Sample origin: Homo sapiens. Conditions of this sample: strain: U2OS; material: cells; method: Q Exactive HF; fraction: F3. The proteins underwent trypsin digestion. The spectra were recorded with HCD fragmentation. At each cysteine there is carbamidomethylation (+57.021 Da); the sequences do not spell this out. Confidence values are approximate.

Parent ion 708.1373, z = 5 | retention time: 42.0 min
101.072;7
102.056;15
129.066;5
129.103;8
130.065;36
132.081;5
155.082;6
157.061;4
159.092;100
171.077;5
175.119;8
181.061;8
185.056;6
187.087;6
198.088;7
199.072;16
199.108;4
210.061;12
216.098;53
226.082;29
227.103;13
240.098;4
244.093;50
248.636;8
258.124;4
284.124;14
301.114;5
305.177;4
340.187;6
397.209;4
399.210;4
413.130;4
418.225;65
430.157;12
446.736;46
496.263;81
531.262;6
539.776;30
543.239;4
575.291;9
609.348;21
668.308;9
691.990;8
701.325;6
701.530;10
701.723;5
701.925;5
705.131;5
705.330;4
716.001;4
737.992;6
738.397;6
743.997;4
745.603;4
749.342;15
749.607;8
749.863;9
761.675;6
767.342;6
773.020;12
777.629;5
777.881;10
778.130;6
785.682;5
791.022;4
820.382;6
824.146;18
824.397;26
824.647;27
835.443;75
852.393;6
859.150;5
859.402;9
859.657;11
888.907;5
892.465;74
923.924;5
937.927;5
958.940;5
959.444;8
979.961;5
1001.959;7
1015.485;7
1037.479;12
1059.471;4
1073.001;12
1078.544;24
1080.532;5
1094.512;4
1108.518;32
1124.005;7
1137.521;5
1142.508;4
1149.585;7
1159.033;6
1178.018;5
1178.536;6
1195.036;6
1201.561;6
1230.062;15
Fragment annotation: 175.12: y1; 399.21: y3; 496.26: y4; 248.64: y4 2+; 609.35: y5; 305.18: y5 2+; 738.40: y6; 835.44: y7; 418.23: y7 2+; 892.47: y8; 446.74: y8 2+; 1078.54: y9; 539.78: y9 2+; 1149.59: y10; 575.29: y10 2+; 244.09: b2; 301.11: b3; 430.16: b4; 543.24: b5; 1059.47: b20 2+; 749.34: b21 3+; 1159.03: b22 2+; 773.02: b22 3+; 1230.06: b24 2+; 820.38: b24 3+; 531.26: y9-NH3 2+; 226.08: b2-H2O; 413.13: b4-NH3; 216.10: a2; 155.08: int GP; 199.11: int PE-CO; 227.10: int PE; 258.12: int AW; 284.12: int PAD; 340.19: int PEL; 397.21: int GPEL; 101.07: imm. Q; 102.06: imm. E; 159.09: imm. W
Best candidate: NEGEIQDSSMKPADRTDGSVQAAAWGPELPSHR
Chance of being right: 0.99
Modified residues: none; Elemental formula: C147H230N46O54S; Mass error: +3.2 ppm; Matched intensity: 63%; Protein: Holliday junction recognition protein (HJURP, Q8NCD3); Protein positions: 75-107; Stretches of unproven order: N1-E2, Q6-V20, S31-H32